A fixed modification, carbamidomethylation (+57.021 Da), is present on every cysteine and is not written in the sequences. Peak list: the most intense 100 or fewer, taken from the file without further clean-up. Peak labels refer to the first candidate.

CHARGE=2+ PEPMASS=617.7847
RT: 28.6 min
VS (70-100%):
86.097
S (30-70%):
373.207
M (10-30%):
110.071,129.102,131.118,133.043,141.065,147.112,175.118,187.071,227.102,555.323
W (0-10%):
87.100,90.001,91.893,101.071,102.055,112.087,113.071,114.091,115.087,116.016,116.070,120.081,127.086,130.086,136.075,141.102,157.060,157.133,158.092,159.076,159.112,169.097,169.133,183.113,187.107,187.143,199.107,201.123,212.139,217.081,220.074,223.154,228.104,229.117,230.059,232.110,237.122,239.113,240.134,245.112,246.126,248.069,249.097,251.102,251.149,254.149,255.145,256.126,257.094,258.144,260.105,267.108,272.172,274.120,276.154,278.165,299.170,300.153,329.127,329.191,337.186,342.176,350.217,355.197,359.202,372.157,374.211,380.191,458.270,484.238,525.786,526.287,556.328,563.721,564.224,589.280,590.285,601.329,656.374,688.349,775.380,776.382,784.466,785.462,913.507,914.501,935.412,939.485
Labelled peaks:
- 86.097: Imm-L/I
- 87.100: Imm-L/I isotope
- 102.055: Imm-E
- 129.102: y1-H2O
- 130.086: y1-NH3
- 133.043: Imm-C(cam)
- 147.112: y1
- 159.076: a2
- 187.071: b2
- 258.144: y2-H2O
- 276.154: y2
- 300.153: b3
- 355.197: y3-H2O
- 373.207: y3
- 374.211: y3 isotope
- 484.238: y4-H2O
- 589.280: y5
- 590.285: y5 isotope
- 688.349: y6
- 775.380: y7
- 776.382: y7 isotope
- 935.412: y8
Best candidate: ADLCSVSEPEK (prob. 99%)
Modifications: only the fixed ones
Calculated monoisotopic mass: 1233.5547 Da
Mass error: +0.1 ppm
Intensity explained: 44%
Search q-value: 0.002
From protein: Albumin (ALB, A0A6I9IHM8)
Location: 534-544
Species: Vicugna pacos
Specificity: one end was not made by the enzyme

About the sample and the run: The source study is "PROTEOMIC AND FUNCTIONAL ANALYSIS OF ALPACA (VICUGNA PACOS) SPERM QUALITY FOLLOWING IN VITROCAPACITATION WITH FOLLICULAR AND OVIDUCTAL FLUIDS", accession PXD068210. Source organism: Vicugna pacos. The sample: material: follicular fluid; time: preovulatory (7-9 mm follicles). Proteins were digested with trypsin. Instrument and fragmentation method: Q Exactive, HCD.